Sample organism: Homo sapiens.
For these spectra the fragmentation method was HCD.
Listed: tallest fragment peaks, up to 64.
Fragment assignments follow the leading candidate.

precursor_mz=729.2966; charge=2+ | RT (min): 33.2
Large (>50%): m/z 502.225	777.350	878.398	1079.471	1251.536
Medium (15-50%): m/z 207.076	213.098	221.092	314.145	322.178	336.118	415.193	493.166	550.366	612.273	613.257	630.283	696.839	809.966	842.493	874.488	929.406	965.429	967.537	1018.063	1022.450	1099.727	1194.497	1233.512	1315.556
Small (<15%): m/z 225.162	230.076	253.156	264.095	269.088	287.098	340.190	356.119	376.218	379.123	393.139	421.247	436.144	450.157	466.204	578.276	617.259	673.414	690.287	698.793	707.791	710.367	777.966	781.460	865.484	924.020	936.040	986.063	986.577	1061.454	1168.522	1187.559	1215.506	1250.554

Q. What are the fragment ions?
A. {"207.076": "b1+", "213.098": "y2+", "230.076": "internal GDG", "264.095": "b2+", "287.098": "internal GDGG", "314.145": "y3+", "379.123": "b3+", "415.193": "y4+", "436.144": "b4+", "493.166": "b5+", "502.225": "y5+", "612.273": "y6-H2O+", "613.257": "y6-NH3+", "617.259": "y13-H2O++", "630.283": "y6+", "777.350": "y7+", "878.398": "y8+", "965.429": "y9+", "1022.450": "y10+", "1061.454": "y11-H2O+", "1079.471": "y11+", "1194.497": "y12+", "1233.512": "y13-H2O+"}

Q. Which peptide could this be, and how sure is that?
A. (carb)-YGDGGSTFQSTTGH
Confidence: 99%
Competing matches: -

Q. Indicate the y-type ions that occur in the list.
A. y2, y3, y4, y5, y6, y7, y8, y9, y10, y11 and y12.

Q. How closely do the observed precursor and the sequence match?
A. Calc. m/z 729.3000, error -4.7 ppm.